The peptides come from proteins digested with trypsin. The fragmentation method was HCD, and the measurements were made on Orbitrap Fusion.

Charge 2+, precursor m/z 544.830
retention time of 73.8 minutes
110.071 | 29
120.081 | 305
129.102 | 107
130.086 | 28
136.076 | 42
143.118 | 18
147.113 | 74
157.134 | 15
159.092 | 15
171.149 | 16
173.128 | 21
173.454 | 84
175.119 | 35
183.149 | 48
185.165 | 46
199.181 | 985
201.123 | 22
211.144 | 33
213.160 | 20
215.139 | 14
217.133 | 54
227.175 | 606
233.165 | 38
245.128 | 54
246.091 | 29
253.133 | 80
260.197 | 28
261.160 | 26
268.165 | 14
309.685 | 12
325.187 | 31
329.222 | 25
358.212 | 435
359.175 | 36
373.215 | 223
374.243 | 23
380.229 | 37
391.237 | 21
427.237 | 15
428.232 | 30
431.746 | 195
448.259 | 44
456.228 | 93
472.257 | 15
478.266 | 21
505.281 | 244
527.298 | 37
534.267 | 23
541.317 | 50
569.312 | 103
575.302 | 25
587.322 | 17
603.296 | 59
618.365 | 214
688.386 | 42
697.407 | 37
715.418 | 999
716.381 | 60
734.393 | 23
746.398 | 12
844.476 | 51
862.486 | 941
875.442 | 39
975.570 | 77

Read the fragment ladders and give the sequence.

The neutral mass of the precursor (m/z 544.830, 2+) is 1087.645 Da.

y ladder, read from the C-terminal end, beginning with water plus a proton (19.018):
y1 147.113: +128.095 = K
y2 260.197: +113.084 = L/I
y3 391.237: +131.040 = M
y4 448.259: +57.022 = G
y5 505.281: +57.022 = G
y6 618.365: +113.084 = L/I
y7 715.418: +97.053 = P
y8 862.486: +147.068 = F
y9 975.570: +113.084 = L/I
Between the last y ion and the whole peptide (MH+): 113.08 = L/I

Reading the b ions from the N-terminus, with a proton (1.007) as the start:
b2 227.175: +226.168 = perhaps L/I + L/I
b3 374.243: +147.068 = F

The match is the peptide IIFPLGGMLK. Its calculated mass is 1087.646 Da. Telling L from I takes more than these masses.

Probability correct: 0.99
Peak annotations:
y1 147.113
y2 260.197
y3 391.237
y4 448.259
y5 505.281
y6 618.365
y6++ 309.685
y7 715.418
y7++ 358.212
y8 862.486
y8++ 431.746
y9 975.570
b2 227.175
b3 374.243
y1-H2O 129.102
y1-NH3 130.086
a2 199.181
internal PL-CO 183.149
internal PL 211.144
internal FP-CO 217.133
internal IF-CO 233.165
internal FP 245.128
internal GGM 246.091
internal IF 261.160
internal PLG 268.165
internal PLGG 325.187
internal LGGM 359.175
internal PLGGM 456.228
internal PLGGML 569.312
F immonium 120.081